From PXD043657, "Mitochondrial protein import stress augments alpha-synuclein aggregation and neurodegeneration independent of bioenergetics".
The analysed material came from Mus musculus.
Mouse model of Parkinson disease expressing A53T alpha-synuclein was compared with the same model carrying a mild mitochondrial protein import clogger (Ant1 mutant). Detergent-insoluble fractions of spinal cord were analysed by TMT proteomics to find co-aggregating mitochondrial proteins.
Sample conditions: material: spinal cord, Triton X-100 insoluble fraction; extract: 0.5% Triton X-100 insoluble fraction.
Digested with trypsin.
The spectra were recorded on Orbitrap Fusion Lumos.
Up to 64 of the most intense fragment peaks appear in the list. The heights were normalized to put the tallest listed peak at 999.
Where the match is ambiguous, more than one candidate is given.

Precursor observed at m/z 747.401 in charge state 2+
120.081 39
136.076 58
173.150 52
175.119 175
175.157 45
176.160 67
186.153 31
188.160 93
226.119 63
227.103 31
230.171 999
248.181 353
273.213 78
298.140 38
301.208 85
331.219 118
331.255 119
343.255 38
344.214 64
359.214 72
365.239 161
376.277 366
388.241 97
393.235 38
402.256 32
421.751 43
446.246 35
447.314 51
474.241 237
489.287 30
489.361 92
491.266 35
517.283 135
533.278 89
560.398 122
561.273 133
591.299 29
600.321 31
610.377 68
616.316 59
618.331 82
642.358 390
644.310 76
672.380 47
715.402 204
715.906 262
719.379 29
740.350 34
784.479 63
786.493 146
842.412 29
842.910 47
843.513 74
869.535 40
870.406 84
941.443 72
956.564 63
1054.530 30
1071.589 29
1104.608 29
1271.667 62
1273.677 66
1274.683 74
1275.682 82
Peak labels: 376.277 is y1 +K(tmt), 489.361 is y2 +L, 560.398 is y3 +A, 786.493 is y5 +PE, 359.214 is b1 +(tmt)-E, 474.241 is b2 +D, 561.273 is b3 +S, 869.535 is y6-CH4SO, 956.564 is y7-CH4SO, 1071.589 is y8-CH4SO, 644.310 is b4-CH4SO, 870.406 is b6-CH4SO, 941.443 is b7-CH4SO, 1054.530 is b8-CH4SO, 331.219 is a1, 446.246 is a2, 533.278 is a3, 715.402 is p-CH4SO(2+), 298.140 is int(PEA), 230.171 is intact tag, 715.906 is p-CH4SO(2+) iso1
Interpretation: (tmt)-EDSM(ox)PEALK(tmt)
Conf.: near certain, 99%
Modified residues: a TMT 6/10/11-plex tag on the N-terminus, oxidation on M4 and a TMT 6/10/11-plex tag on K9
Matched intensity: 50%
Backbone bonds with an ion: 7 of 8
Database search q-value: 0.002
Protein's organism: Mus musculus